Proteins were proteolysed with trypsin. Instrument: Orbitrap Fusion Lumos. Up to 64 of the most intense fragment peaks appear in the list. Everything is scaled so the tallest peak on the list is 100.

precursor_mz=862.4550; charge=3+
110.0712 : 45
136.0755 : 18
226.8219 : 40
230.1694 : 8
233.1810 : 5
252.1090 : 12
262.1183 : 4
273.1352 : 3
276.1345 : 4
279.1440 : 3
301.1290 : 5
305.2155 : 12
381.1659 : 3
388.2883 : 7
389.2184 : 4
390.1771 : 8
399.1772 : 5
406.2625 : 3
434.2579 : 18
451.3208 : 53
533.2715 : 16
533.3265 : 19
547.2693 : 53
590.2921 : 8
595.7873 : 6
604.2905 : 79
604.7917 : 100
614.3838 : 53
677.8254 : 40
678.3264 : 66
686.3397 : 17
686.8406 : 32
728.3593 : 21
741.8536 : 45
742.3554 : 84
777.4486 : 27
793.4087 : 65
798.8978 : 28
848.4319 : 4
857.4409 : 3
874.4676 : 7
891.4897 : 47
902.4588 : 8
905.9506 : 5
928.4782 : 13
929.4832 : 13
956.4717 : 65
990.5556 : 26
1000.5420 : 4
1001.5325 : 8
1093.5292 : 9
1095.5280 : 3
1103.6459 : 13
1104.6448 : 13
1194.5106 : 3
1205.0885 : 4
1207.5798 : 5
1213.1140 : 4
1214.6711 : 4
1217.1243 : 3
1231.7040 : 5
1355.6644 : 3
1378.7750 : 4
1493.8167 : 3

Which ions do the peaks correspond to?
451.32 → y1 +K[+304.2071]
614.38 → y2 +Y
777.45 → y3 +Y
891.49 → y4 +N
990.56 → y5 +V
1103.65 → y6 +L
1231.70 → y7 +Q
1378.78 → y8 +F
434.26 → b1 +[+304.2071]-E
533.33 → b2 +V
793.41 → b4 +ME
956.47 → b5 +Y
1093.53 → b6 +H
547.27 → b6^2
1207.58 → b7 +N
604.29 → b7^2
677.83 → b8^2 +F
741.85 → b9^2 +Q
874.47 → y4-17
1214.67 → y7-17
406.26 → a1
928.48 → a5
252.11 → internal HN
262.12 → internal NF
273.14 → internal YH-28
276.13 → internal FQ
301.13 → internal YH
389.22 → internal FQL
390.18 → internal NFQ
399.18 → internal HNF
110.07 → imm(H)
136.08 → imm(Y)
305.22 → intact tag
604.79 → b7^2 isotope
929.48 → a5 isotope
1104.64 → y6 isotope

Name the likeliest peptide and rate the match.
1) [+304.2071]-EVMEYHNFQLVNYYK[+304.2071], probability 0.90

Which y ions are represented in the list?
y1, y2, y3, y4, y5, y6, y7 and y8.

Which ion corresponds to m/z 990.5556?
The m/z 990.5556 peak is y5, meaning the last 5 residues (VNYYK), charge 1+.